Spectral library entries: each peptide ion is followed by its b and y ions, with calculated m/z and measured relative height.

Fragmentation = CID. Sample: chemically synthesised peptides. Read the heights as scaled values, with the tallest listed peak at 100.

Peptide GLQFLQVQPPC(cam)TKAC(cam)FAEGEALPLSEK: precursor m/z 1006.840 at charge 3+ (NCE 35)
1053.006 ... 100 "y19(2+)"
1223.598 ... 24 "b22(2+)"
1167.056 ... 20 "b21(2+)"
914.509 ... 17 "b8"
1108.615 ... 17 "b10"
1230.599 ... 14 "y22(2+)"
573.324 ... 12 "y5"
786.451 ... 12 "b7"
1117.035 ... 12 "y20(2+)"
943.509 ... 11 "y9"
1287.141 ... 9 "y23(2+)"
973.984 ... 8 "b17(2+)"
1360.675 ... 8 "y24(2+)"
559.324 ... 5 "b5"
1038.506 ... 5 "b18(2+)"
1072.552 ... 5 "y10"
686.408 ... 4 "y6"
687.382 ... 4 "b6"
757.445 ... 4 "y7"
1131.538 ... 4 "b20(2+)"
1143.589 ... 4 "y11"
864.932 ... 3 "b15(2+)"
1290.658 ... 3 "y12"
784.916 ... 2 "b14(2+)"
825.414 ... 2 "y15(2+)"
886.488 ... 2 "y8"
938.466 ... 2 "b16(2+)"
955.953 ... 2 "y17(2+)"
1328.667 ... 2 "b24(2+)"
363.187 ... 1 "y3"
446.240 ... 1 "b4"
725.848 ... 1 "y13(2+)"
875.938 ... 1 "y16(2+)"
1369.693 ... 1 "b12"
1436.704 ... 1 "b26(2+)"
1450.688 ... 1 "y13"
1521.725 ... 1 "y14"

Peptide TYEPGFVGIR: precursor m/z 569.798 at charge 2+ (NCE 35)
745.436 ... 100 "y7"
394.161 ... 37 "b3"
265.118 ... 34 "b2"
874.478 ... 33 "y8"
437.743 ... 18 "y8(2+)"
345.224 ... 10 "y3"
444.293 ... 10 "y4"
373.221 ... 9 "y7(2+)"
548.235 ... 9 "b5"
794.372 ... 4 "b7"
695.304 ... 3 "b6"
491.214 ... 2 "b4"
519.274 ... 2 "y9(2+)"
648.383 ... 2 "y6"
175.119 ... 1 "y1"
591.361 ... 1 "y5"

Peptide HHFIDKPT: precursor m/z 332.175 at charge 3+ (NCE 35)
460.240 ... 100 "y4"
275.125 ... 66 "b2"
422.194 ... 52 "b3"
120.066 ... 30 "y1"
360.700 ... 27 "y6(2+)"
217.118 ... 24 "y2"
268.142 ... 14 "b4(2+)"
438.230 ... 14 "b7(2+)"
573.324 ... 14 "y5"
287.166 ... 10 "y5(2+)"
211.600 ... 8 "b3(2+)"
429.229 ... 8 "y7(2+)"
345.213 ... 5 "y3"
138.066 ... 4 "b2(2+)"
325.656 ... 4 "b5(2+)"
389.703 ... 4 "b6(2+)"
535.278 ... 4 "b4"
650.305 ... 4 "b5"
230.624 ... 1 "y4(2+)"

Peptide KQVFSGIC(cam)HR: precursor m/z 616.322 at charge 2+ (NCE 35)
876.414 ... 100 "y7"
975.483 ... 100 "y8"
552.274 ... 90 "y9(2+)"
729.346 ... 61 "y6"
642.314 ... 37 "y5"
1103.542 ... 35 "y9"
585.293 ... 30 "y4"
472.209 ... 25 "y3"
590.330 ... 24 "b5"
1057.525 ... 21 "b9"
503.298 ... 17 "b4"
356.229 ... 14 "b3"
529.266 ... 14 "b9(2+)"
760.435 ... 10 "b7"
488.245 ... 8 "y8(2+)"
257.161 ... 7 "b2"
312.178 ... 7 "y2"
920.466 ... 6 "b8"
365.177 ... 4 "y6(2+)"
438.711 ... 4 "y7(2+)"
175.119 ... 3 "y1"
321.661 ... 3 "y5(2+)"
647.351 ... 3 "b6"
460.737 ... 1 "b8(2+)"

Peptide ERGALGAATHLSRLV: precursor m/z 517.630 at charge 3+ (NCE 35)
474.303 ... 100 "y4"
587.388 ... 82 "y5"
362.727 ... 38 "y6(2+)"
724.446 ... 32 "y6"
726.389 ... 29 "b8"
827.437 ... 29 "b9"
482.752 ... 25 "b10(2+)"
363.698 ... 18 "b8(2+)"
413.251 ... 18 "y7(2+)"
655.352 ... 16 "b7"
539.294 ... 12 "b11(2+)"
633.370 ... 8 "y13(2+)"
825.494 ... 7 "y7"
414.210 ... 6 "b4"
448.769 ... 6 "y8(2+)"
584.315 ... 5 "b6"
717.402 ... 5 "b14(2+)"
387.271 ... 4 "y3"
582.810 ... 4 "b12(2+)"
569.341 ... 3 "y11(2+)"
660.860 ... 3 "b13(2+)"
286.151 ... 2 "b2"
328.180 ... 2 "b7(2+)"
484.288 ... 2 "y9(2+)"
527.294 ... 2 "b5"
896.531 ... 2 "y8"
964.496 ... 1 "b10"

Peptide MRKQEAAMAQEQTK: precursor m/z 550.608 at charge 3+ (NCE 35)
704.357 ... 100 "y6"
835.398 ... 67 "y7"
473.733 ... 52 "b8(2+)"
633.320 ... 46 "y5"
408.213 ... 39 "b7(2+)"
906.435 ... 39 "y8"
372.695 ... 34 "b6(2+)"
505.262 ... 27 "y4"
701.832 ... 21 "b12(2+)"
509.252 ... 18 "b9(2+)"
752.356 ... 18 "b13(2+)"
815.419 ... 17 "b7"
573.281 ... 16 "b10(2+)"
544.302 ... 15 "b4"
637.803 ... 15 "b11(2+)"
418.203 ... 14 "y7(2+)"
744.382 ... 13 "b6"
673.345 ... 12 "b5"
337.176 ... 10 "b5(2+)"
288.149 ... 9 "b2"
416.244 ... 8 "b3"
272.655 ... 7 "b4(2+)"
376.219 ... 7 "y3"
617.790 ... 7 "y11(2+)"
977.472 ... 6 "y9"
946.460 ... 5 "b8"
248.160 ... 4 "y2"
317.164 ... 4 "y5(2+)"
352.682 ... 4 "y6(2+)"
681.838 ... 4 "y12(2+)"
453.721 ... 3 "y8(2+)"
489.240 ... 3 "y9(2+)"
1017.497 ... 3 "b9"
253.134 ... 2 "y4(2+)"
759.888 ... 1 "y13(2+)"

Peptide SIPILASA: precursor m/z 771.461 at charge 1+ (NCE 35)
571.345 ... 100 "y6"
595.381 ... 29 "b6"
682.413 ... 24 "b7"
524.344 ... 12 "b5"
411.260 ... 5 "b4"
361.208 ... 3 "y4"

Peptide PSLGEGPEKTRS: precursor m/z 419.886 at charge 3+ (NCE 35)
580.799 ... 100 "y11(2+)"
537.283 ... 76 "y10(2+)"
387.709 ... 69 "y7(2+)"
480.741 ... 59 "y9(2+)"
484.240 ... 10 "b5"
185.092 ... 9 "b2"
363.199 ... 7 "y3"
491.294 ... 6 "y4"
359.198 ... 5 "y6(2+)"
774.410 ... 4 "y7"
452.230 ... 3 "y8(2+)"
576.804 ... 3 "b11(2+)"
298.176 ... 2 "b3"
541.262 ... 2 "b6"
620.336 ... 2 "y5"
717.389 ... 2 "y6"
246.150 ... 1 "y4(2+)"
960.474 ... 1 "y9"

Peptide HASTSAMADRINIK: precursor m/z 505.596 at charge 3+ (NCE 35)
689.361 ... 100 "y13(2+)"
653.843 ... 97 "y12(2+)"
322.216 ... 88 "y5(2+)"
555.252 ... 81 "b6"
758.452 ... 66 "y6"
872.357 ... 59 "b9"
829.489 ... 42 "y7"
643.425 ... 41 "y5"
686.293 ... 41 "b7"
415.248 ... 39 "y7(2+)"
480.768 ... 32 "y8(2+)"
209.103 ... 29 "b2"
379.730 ... 27 "y6(2+)"
487.324 ... 24 "y4"
610.327 ... 22 "y11(2+)"
484.215 ... 19 "b5"
516.287 ... 17 "y9(2+)"
296.135 ... 14 "b3"
343.650 ... 14 "b7(2+)"
628.296 ... 14 "b12(2+)"
757.330 ... 14 "b8"
379.169 ... 10 "b8(2+)"
559.803 ... 8 "y10(2+)"
960.530 ... 8 "y8"
514.733 ... 7 "b10(2+)"
397.183 ... 5 "b4"
436.682 ... 5 "b9(2+)"
571.275 ... 5 "b11(2+)"
278.130 ... 3 "b6(2+)"
374.240 ... 3 "y3"
187.624 ... 2 "y3(2+)"
242.611 ... 2 "b5(2+)"
260.197 ... 2 "y2"

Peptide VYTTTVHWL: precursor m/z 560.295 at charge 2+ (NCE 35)
857.452 ... 100 "y7"
494.748 ... 96 "b8(2+)"
263.139 ... 36 "b2"
429.229 ... 33 "y7(2+)"
756.404 ... 20 "y6"
455.240 ... 18 "y3"
364.187 ... 17 "b3"
655.356 ... 16 "y5"
318.181 ... 11 "y2"
554.309 ... 11 "y4"
988.489 ... 11 "b8"
802.409 ... 10 "b7"
510.761 ... 9 "y8(2+)"
665.350 ... 8 "b6"
401.708 ... 4 "b7(2+)"
465.234 ... 4 "b4"
1020.515 ... 3 "y8"
328.182 ... 2 "y5(2+)"
378.706 ... 2 "y6(2+)"